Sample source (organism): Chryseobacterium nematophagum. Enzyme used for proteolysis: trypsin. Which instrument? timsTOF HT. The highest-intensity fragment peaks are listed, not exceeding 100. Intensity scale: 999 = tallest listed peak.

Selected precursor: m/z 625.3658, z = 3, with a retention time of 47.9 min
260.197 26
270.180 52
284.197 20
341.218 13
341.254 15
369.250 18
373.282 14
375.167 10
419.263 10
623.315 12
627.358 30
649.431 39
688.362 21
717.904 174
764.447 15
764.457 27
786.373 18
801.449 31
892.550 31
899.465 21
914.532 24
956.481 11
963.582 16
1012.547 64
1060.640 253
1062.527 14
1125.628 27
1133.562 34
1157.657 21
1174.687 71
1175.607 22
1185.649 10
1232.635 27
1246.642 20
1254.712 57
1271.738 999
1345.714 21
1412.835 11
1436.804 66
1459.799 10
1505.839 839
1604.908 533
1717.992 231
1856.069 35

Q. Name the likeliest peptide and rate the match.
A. GVLVAYPNPAKDYLIIK [near certain]

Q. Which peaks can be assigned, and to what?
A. 1271.738 (y11) | 1505.839 (y13) | 1604.908 (y14) | 1060.640 (y9) | 1717.992 (y15) | 717.904 (y12²⁺) | 1174.687 (y10) | 1254.712 (y11-NH3) | 270.180 (b3) | 649.431 (y5) | 892.550 (y7) | 764.457 (y6) | 260.197 (y2) | 688.362 (PAKDYL internal) | 1157.657 (y10-NH3) | 284.197 (LVA internal) | 369.250 (b4) | 963.582 (y8) | 341.254 (a4) | 373.282 (y3) | 623.315 (PNPAKD internal) | 375.167 (YPN internal)

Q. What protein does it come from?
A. T9SS C-terminal target domain-containing protein (D1632_06785, A0A3M7LBB1), residues 38 to 54 (not unique: other genes encoding it, 1).